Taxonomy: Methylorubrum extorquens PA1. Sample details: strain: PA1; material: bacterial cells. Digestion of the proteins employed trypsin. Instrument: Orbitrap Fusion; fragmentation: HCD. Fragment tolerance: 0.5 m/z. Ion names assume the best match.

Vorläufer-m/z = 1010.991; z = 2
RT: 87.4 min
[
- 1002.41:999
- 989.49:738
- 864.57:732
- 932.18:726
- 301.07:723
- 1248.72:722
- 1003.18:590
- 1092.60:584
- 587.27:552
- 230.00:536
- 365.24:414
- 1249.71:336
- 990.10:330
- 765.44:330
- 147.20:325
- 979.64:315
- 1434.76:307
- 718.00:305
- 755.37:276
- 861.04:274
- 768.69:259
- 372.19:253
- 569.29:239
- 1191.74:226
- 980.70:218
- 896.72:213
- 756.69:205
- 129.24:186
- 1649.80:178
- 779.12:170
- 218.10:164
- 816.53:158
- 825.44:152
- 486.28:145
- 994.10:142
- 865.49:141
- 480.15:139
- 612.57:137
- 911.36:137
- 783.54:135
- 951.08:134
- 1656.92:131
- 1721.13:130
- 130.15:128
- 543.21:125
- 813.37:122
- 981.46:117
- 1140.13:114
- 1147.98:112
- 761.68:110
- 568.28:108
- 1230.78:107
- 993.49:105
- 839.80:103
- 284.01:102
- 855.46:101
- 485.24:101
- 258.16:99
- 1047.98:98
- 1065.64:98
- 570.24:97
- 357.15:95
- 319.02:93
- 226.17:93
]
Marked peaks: 147.20 is y1 +K | 218.10 is y2 +A | 365.24 is y3 +F | 480.15 is y4 +D | 765.44 is y6 +RE | 864.57 is y7 +V | 979.64 is y8 +D | 1092.60 is y9 +L | 1191.74 is y10 +V | 1248.72 is y11 +G | 1434.76 is y12 +W | 718.00 is y12²⁺ | 768.69 is y13²⁺ +T | 1649.80 is y14 +N | 825.44 is y14²⁺ | 861.04 is y15²⁺ +A | 896.72 is y16²⁺ +A | 932.18 is y17²⁺ +A | 230.00 is b2 +(carb)-DA | 301.07 is b3 +A | 372.19 is b4 +A | 486.28 is b5 +N | 587.27 is b6 +T | 1656.92 is b15 | 1230.78 is y11-H2O | 816.53 is y14-H2O²⁺ | 569.29 is b6-H2O | 755.37 is b7-H2O | 813.37 is b8-NH3 | 911.36 is b9-H2O | 1002.41 is precursor-H2O²⁺ | 865.49 is y7 M+1 | 980.70 is y8 M+1 | 1249.71 is y11 M+1
Plausible peptides: {"(carb)-DAAANTWGVLDVREDFAK": 0.80, "none of these": 0.20}